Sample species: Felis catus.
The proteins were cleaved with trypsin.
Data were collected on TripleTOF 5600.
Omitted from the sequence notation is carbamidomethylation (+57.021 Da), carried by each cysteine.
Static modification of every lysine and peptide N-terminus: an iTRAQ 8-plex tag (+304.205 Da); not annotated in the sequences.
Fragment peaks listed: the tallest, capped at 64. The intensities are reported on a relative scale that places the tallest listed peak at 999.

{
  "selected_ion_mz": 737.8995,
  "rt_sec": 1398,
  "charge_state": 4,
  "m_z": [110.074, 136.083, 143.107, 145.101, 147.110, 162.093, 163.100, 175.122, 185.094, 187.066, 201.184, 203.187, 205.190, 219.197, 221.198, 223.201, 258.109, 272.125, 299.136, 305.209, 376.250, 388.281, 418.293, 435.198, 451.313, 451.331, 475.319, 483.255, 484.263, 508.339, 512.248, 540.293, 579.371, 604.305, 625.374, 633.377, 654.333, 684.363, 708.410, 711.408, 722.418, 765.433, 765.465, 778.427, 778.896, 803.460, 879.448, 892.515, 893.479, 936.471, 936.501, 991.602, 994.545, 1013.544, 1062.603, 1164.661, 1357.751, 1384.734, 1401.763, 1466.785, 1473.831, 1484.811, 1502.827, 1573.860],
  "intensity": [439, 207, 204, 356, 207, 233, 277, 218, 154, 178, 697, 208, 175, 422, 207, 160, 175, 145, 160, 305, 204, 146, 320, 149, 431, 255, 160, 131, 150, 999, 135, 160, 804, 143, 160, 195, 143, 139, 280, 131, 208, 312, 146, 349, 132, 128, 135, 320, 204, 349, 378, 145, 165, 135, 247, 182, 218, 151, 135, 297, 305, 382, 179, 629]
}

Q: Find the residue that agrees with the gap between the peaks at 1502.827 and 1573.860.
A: The distance between the peaks is 71.033, which fits the residue mass of alanine (A), 71.037.

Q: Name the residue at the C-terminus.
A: Lysine, symbol K.

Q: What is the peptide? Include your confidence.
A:
1. LGASTSAVATHTTAPSGGLAGAGEAGK 0.99

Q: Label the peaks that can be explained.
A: 451.31: y1+, 508.34: y2+, 579.37: y3+, 708.41: y4+, 765.43: y5+, 893.48: y17++, 418.29: b1+, 475.32: b2+, 633.38: b4+, 892.52: b7+, 1062.60: b9+, 1401.76: b12+, 1502.83: b13+, 1573.86: b14+, 936.50: b18++, 1357.75: y13-H2O+, 803.46: b6-H2O+, 1484.81: b13-H2O+, 778.43: b14-H2O++, 258.11: int(AGE), 299.14: int(PSGG), 483.26: int(PSGGLA), 110.07: imm. H

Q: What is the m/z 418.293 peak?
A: At m/z 418.293 the ion is b1+, which denotes the first residue (L), charge 1+.

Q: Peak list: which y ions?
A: y1, y2, y3, y4, y5 and y17.

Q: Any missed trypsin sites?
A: No.

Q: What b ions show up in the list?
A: b1, b2, b4, b7, b9, b12, b13, b14 and b18.